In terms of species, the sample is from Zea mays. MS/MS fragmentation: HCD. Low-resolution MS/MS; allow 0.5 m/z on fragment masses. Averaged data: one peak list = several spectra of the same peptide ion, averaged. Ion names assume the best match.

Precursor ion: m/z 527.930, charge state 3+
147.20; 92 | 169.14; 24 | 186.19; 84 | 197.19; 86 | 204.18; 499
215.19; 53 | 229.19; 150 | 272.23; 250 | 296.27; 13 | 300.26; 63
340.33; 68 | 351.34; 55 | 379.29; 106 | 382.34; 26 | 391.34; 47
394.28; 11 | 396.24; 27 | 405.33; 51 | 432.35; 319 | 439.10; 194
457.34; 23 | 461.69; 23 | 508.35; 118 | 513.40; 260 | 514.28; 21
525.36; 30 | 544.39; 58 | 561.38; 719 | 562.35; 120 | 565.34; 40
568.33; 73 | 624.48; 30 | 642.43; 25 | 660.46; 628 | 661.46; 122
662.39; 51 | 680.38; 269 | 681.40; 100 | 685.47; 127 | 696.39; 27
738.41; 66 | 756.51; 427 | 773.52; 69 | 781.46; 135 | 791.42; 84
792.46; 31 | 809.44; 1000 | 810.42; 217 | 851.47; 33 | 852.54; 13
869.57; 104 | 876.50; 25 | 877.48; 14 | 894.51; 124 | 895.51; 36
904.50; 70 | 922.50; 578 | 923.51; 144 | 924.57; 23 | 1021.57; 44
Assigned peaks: b8 = 809.44; y5 = 561.38; y6 = 660.46; b9 = 922.50; y2 = 204.18; y4 = 432.35; b7 = 680.38; b8 13C = 810.42; b9 13C = 923.51; a8 = 781.46; a9 = 894.51; y6 13C = 661.46; y5 13C = 562.35; b5 = 508.35; b4 = 379.29; b7 13C = 681.40; y1 = 147.20; b8-H2O = 791.42; y2-H2O = 186.19; b9-H2O = 904.50; y7 = 773.52; y5-NH3 = 544.39; a4 = 351.34; b8++ = 405.33; b10 = 1021.57; b6 = 565.34; b8-H2O 13C = 792.46; b8-H2O++ = 396.24; y6-H2O = 642.43
Best match: AGIHEGDELVEIDGK
Estimated confidence: confident, 99%
Bond coverage: 10 of 14; Residues the ladder does not order: A1-H4, I12-D13